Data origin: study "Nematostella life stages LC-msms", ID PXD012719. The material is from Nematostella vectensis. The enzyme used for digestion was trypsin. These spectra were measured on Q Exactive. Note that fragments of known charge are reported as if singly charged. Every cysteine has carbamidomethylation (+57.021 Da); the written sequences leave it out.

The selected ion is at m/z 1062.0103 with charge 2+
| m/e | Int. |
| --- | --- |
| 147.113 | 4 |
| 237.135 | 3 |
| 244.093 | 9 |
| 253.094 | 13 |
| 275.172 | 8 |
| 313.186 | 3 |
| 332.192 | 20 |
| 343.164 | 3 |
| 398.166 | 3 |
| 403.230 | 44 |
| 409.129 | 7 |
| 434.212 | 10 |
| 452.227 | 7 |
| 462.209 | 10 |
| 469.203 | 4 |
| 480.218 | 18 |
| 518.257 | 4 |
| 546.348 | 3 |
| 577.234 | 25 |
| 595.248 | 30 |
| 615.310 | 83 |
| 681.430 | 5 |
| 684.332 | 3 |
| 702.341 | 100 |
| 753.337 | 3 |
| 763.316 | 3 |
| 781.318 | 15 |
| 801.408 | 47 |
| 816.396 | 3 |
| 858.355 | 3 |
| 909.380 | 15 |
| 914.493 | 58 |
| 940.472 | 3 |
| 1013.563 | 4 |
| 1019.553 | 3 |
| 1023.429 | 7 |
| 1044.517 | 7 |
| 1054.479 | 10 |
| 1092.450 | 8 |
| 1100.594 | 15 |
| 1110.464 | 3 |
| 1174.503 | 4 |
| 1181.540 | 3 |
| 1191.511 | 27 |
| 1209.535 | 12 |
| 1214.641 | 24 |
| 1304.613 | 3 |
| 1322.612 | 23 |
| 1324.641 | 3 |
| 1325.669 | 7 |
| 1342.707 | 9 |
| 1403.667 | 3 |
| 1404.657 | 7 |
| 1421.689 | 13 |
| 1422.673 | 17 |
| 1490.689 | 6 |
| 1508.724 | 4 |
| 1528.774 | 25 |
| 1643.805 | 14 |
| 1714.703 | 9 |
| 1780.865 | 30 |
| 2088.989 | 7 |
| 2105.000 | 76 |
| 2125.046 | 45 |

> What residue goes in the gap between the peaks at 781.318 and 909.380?
Spacing 128.062 -> glutamine (Q), residue mass 128.059.

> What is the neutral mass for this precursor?
The expression (m/z − 1.00728) × 2 evaluates to 2122.006 Da.

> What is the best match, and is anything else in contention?
1. ENVHDWQNSVIVSPDAGGAK (confident, 99%)

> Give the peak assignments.
y8 (702.341) | y7 (615.310) | y10 (914.493) | y9 (801.408) | y5 (403.230) | b5 (595.248) | y17 (1780.865) | b10-H2O (1191.511) | y15 (1528.774) | b5-H2O (577.234) | y13 (1214.641) | b11 (1322.612) | y4 (332.192) | b4 (480.218) | b7 (909.380) | y12 (1100.594) | b6 (781.318) | y16 (1643.805) | b12 (1421.689) | internal HD (253.094) | b10 (1209.535) | b4-H2O (462.209) | y14 (1342.707) | b2 (244.093) | y3 (275.172) | b9-H2O (1092.450) | b8 (1023.429) | b12-NH3 (1404.657) | a4 (452.227) | y14-NH3 (1325.669) | b13-H2O (1490.689) | y1 (147.113) | y6 (518.257) | y11 (1013.563) | internal PDAGGA (469.203) | b13 (1508.724) | a6 (753.337) | a10 (1181.540) | b6-H2O (763.316) | b12-H2O (1403.667) | y18^2 (940.472) | b9 (1110.464) | b11-H2O (1304.613) | y8-H2O (684.332) | internal VH (237.135) | b3 (343.164) | internal PDAGG (398.166)